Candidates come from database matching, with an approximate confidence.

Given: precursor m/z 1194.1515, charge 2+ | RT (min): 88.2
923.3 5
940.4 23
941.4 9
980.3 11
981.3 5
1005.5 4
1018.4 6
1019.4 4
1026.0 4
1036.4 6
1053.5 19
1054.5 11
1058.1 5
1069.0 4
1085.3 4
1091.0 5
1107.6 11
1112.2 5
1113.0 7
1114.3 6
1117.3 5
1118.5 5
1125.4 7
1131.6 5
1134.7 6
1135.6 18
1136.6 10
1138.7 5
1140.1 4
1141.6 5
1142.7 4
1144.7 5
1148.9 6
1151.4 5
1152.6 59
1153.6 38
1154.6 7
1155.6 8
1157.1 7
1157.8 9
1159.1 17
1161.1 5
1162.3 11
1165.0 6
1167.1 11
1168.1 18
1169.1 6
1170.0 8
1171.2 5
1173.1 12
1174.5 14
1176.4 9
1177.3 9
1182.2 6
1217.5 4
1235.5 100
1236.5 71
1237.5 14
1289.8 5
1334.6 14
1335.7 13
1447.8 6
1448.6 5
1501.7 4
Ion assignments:
1235.5  y11
1236.5  y11 13C
1152.6  b11
1153.6  b11 13C
940.4  b9
1053.5  b10
1135.6  b11-17
1334.6  y12
1335.7  y12 13C
1054.5  b10 13C
980.3  y8
1136.6  b11-17 13C
941.4  b9 13C
1036.4  b10-17
1447.8  y13
1448.6  y13 13C
923.3  b9-17
981.3  y8 13C
1217.5  y11-18
Best candidate: [Carbamidomethyl]-GTVLLADNVIVPGTPDFLAYVR (prob. 0.30)

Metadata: Digestion was done with trypsin. Precursor fragmentation: CID. Low-resolution MS/MS; allow 0.5 m/z on fragment masses.